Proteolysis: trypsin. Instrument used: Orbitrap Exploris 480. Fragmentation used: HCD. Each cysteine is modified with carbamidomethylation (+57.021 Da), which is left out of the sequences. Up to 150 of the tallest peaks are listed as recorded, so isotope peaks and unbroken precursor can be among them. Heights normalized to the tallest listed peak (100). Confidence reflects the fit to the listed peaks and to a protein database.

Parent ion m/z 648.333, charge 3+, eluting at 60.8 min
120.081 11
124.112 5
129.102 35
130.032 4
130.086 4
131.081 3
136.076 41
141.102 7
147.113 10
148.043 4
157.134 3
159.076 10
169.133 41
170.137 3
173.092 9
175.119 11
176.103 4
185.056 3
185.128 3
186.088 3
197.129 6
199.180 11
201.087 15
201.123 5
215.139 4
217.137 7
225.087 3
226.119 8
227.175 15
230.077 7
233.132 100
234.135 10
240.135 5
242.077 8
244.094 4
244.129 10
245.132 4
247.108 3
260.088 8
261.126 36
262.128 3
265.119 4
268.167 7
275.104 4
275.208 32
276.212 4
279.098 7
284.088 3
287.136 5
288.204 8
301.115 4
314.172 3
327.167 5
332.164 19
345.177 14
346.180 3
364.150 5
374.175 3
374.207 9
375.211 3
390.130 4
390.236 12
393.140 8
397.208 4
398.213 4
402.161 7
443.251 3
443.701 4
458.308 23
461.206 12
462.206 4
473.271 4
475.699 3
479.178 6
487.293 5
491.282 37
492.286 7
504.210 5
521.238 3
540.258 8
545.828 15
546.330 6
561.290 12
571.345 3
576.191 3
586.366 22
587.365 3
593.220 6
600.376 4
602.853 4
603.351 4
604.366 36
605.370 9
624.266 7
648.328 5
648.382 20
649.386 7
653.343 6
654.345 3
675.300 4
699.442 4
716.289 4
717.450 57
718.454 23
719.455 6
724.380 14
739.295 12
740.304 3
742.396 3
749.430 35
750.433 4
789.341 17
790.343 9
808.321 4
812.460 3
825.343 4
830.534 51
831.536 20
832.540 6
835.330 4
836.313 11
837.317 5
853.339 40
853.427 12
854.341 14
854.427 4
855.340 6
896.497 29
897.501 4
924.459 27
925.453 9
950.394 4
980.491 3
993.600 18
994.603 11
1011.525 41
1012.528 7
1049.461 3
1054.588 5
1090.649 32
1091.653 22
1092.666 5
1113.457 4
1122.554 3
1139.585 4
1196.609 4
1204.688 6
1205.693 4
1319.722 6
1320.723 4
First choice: M[Oxidation]IAEYDNPYILITDKK
Confidence: 0.99
Calculated mass: 1941.9758 Da
Matched intensity: 65%
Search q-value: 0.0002
Order taken from the database: M1-I2
Annotation: 147.113 y1, 275.208 y2, 390.236 y3, 491.282 y4, 604.366 y5, 717.450 y6, 830.534 y7, 993.600 y8, 1090.649 y9, 545.828 y9(2+), 1204.688 y10, 602.853 y10(2+), 1319.722 y11, 261.126 b2, 332.164 b3, 461.206 b4, 624.266 b5, 739.295 b6, 853.339 b7, 950.394 b8, 1113.457 b9, 129.102 y1-H2O, 130.086 y1-NH3, 473.271 y4-H2O, 699.442 y6-H2O, 197.129 b2-CH4SO, 268.167 b3-CH4SO, 397.208 b4-CH4SO, 675.300 b6-CH4SO, 789.341 b7-CH4SO, 835.330 b7-H2O, 836.313 b7-NH3, 1049.461 b9-CH4SO, 233.132 a2, 825.343 a7, 648.328 precursor(3+), 157.134 internal IA-CO, 173.092 internal AE-CO, 185.128 internal IA, 199.180 internal IL-CO, 201.087 internal AE, 215.139 internal IT, 227.175 internal IL, 230.077 internal DN, 244.129 internal DK, 279.098 internal YD, 314.172 internal IAE, 327.167 internal TDK-H2O, 345.177 internal TDK, 364.150 internal AEY, 374.207 internal PYI, 393.140 internal YDN, 443.251 internal LITD, 479.178 internal AEYD, 487.293 internal PYIL, 600.376 internal PYILI, 136.076 immonium Y, 234.135 a2 iso1, 262.128 b2 iso1, 276.212 y2 iso1, 346.180 internal TDK iso1, 375.211 internal PYI iso1, 462.206 b4 iso1, 492.286 y4 iso1, 546.330 y9(2+) iso1, 603.351 y10(2+) iso1, 605.370 y5 iso1, 718.454 y6 iso1, 719.455 y6 iso2, 740.304 b6 iso1, 790.343 b7-CH4SO iso1, 831.536 y7 iso1, 832.540 y7 iso2, 837.317 b7-NH3 iso1, 854.341 b7 iso1, 855.340 b7 iso2, 994.603 y8 iso1, 1091.653 y9 iso1, 1092.666 y9 iso2, 1205.693 y10 iso1, 1320.723 y11 iso1
Another precursor seems to contribute: TGQDFYQGLLR [z=2] - 159.076 b2, 175.119 y1, 287.136 b3, 288.204 y2, 402.161 b4, 458.308 y4, 586.366 y5, 749.430 y6, 896.497 y7, 1011.525 y8, 1139.585 y9, 1196.609 y10